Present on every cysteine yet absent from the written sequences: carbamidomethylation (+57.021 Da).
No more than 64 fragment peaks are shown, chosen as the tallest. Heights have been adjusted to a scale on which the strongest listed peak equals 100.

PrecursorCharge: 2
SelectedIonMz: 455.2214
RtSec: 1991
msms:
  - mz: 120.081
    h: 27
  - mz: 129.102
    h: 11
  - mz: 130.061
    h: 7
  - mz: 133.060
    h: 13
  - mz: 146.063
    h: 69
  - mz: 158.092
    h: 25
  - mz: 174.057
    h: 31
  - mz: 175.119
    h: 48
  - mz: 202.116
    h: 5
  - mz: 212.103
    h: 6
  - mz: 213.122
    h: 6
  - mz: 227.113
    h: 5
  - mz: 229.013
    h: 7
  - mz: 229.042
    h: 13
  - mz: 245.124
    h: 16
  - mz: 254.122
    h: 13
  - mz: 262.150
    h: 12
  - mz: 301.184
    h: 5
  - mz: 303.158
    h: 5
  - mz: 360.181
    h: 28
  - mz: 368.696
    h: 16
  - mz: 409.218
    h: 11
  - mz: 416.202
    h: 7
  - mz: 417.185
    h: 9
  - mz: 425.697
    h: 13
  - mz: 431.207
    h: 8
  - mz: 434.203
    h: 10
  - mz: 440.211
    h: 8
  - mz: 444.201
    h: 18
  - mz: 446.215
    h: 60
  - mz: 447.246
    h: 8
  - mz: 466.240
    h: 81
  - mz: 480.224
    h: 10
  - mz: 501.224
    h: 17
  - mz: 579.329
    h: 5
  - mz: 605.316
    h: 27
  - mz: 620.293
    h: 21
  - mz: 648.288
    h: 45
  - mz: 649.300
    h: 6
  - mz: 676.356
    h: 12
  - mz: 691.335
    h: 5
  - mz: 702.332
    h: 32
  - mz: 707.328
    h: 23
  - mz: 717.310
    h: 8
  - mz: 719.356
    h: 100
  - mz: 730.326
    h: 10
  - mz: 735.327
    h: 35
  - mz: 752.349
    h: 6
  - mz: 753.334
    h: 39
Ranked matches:
1. [+42.0106]-MNRGFSR: firm, 99%
Intensity explained: 73%; Bond coverage: 5 of 6; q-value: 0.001; Protein match: 2',3'-cyclic-nucleotide 3'-phosphodiesterase (CNP, P09543); Protein positions: 1-7
Fragment annotation:
ion	m/z
y(1) +R	175.119
y(2) +S	262.150
y(3) +F	409.218
y(4) +G	466.240
y(6)^2 +NR	368.696
b(1) +[+42.0106]-M	174.057
b(3) +NR	444.201
b(4) +G	501.224
b(5) +F	648.288
b(6) +S	735.327
y(1)-NH3	158.092
y(2)-NH3	245.124
y(5)-NH3	605.316
y(5)-NH3^2	303.158
y(6)-NH3	719.356
y(6)-NH3^2	360.181
b(6)-H2O	717.310
a(1)	146.063
a(3)	416.202
a(5)	620.293
a(6)	707.328
prec-H2O^2	446.215
imm. F	120.081

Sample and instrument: Sample source (organism): Homo sapiens. Sample details: material: frontal cortex; clinical group: Alzheimer's disease. The enzyme used for digestion was Lys-N. Instrument and fragmentation method: Orbitrap Eclipse, HCD.